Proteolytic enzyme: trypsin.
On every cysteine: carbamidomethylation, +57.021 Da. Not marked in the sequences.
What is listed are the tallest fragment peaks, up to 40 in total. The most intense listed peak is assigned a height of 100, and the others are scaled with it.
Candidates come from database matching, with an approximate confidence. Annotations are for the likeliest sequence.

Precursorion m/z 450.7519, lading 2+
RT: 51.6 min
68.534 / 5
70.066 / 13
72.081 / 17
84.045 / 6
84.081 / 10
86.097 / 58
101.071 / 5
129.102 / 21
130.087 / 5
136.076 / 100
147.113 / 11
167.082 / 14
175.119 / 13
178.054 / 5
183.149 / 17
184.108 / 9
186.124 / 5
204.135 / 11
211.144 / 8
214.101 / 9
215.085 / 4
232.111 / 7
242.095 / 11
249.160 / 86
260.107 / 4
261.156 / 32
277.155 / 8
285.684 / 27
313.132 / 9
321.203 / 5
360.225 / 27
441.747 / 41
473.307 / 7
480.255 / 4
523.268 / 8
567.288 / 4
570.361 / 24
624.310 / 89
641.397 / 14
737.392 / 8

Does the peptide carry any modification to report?
None.

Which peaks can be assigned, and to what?
70.07: imm(P); 72.08: imm(V); 84.05: imm(Q-NH3); 84.08: imm(K-NH3); 86.10: imm(L/I); 101.07: a1; 129.10: y1-H2O; 130.09: y1-NH3; 147.11: y1; 183.15: internal-PI-CO; 186.12: y2-H2O; 204.14: y2; 211.14: internal-PI; 232.11: a2; 242.10: b2-H2O; 260.11: b2; 261.16: y3; 285.68: y6++; 313.13: b3-H2O; 321.20: y7++; 360.23: y4; 441.75: prec-H2O++; 473.31: y5; 523.27: b5-H2O; 570.36: y6; 641.40: y7

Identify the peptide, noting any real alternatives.
QMAPIVGGK (prob. 0.99)
Likely co-fragmented peptide: YIGSYAAR, charge 2, m/z 450.73; its peaks: 175.12: y1; 277.16: b2; 480.26: y4; 567.29: y5; 624.31: y6; 737.39: y7